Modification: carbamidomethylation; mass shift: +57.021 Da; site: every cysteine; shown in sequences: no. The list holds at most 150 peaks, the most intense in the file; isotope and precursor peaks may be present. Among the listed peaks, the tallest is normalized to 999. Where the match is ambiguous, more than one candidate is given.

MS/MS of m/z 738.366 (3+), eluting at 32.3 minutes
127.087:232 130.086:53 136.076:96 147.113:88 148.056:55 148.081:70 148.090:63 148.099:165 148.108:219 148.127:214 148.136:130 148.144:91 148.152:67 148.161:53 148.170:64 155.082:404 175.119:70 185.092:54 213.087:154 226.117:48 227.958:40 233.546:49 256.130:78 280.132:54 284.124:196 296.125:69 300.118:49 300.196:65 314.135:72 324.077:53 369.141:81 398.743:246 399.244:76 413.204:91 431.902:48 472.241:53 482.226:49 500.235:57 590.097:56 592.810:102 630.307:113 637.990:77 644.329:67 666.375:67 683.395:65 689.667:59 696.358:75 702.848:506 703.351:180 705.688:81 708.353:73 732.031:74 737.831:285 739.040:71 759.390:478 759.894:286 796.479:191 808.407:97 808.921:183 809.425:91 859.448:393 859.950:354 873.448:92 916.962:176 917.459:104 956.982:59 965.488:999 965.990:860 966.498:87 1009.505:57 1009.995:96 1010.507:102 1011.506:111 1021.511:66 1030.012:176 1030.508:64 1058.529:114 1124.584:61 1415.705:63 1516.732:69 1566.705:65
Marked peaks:
175.119,y(1)
683.395,y(6)
796.479,y(7)
398.743,y(7)(2+)
592.810,y(11)(2+)
702.848,y(13)(2+)
759.390,y(14)(2+)
808.921,y(15)(2+)
916.962,y(17)(2+)
965.488,y(18)(2+)
1030.012,y(19)(2+)
155.082,b(2)
284.124,b(3)
666.375,y(6)-17
956.982,y(18)-17(2+)
127.087,a(2)
256.130,a(3)
185.092,int. PS
296.125,int. PES-18
314.135,int. PES
413.204,int. PESV
136.076,imm(Y)
399.244,y(7)(2+) 13C
703.351,y(13)(2+) 13C
759.894,y(14)(2+) 13C
809.425,y(15)(2+) 13C
917.459,y(17)(2+) 13C
965.990,y(18)(2+) 13C
966.498,y(18)(2+) 13C2
1030.508,y(19)(2+) 13C
Sequence: GPEPESVIGYSGEDLPSAPRR
Reliability: confident, 98%
PTMs: none; Share of listed intensity explained: 56%; Protein's organism: Homo sapiens; Observed mass: 2212.076 Da

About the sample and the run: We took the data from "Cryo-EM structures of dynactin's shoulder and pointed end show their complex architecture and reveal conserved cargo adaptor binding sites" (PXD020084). Source organism: Homo sapiens. Structural study of the dynactin complex combining cryo-EM with crosslinking mass spectrometry to build models of the shoulder and pointed end. Purified dynactin was crosslinked with BS3, digested, and crosslinked peptides were enriched by strong cation exchange and size exclusion chromatography fractionation before LC-MS/MS; crosslinks support subunit assignment. Recorded for this sample: run type: fraction series; material: purified dynactin complex from brain; treatment: BS3 crosslinking; dose: 1.5 mM BS3; time: 2 hours crosslinking at 4 °C; extract: strong cation exchange crosslink enrichment; fraction: SCX fractions 16-17. Peptides were produced with trypsin as the protease. Spectra were acquired on Orbitrap Fusion Lumos.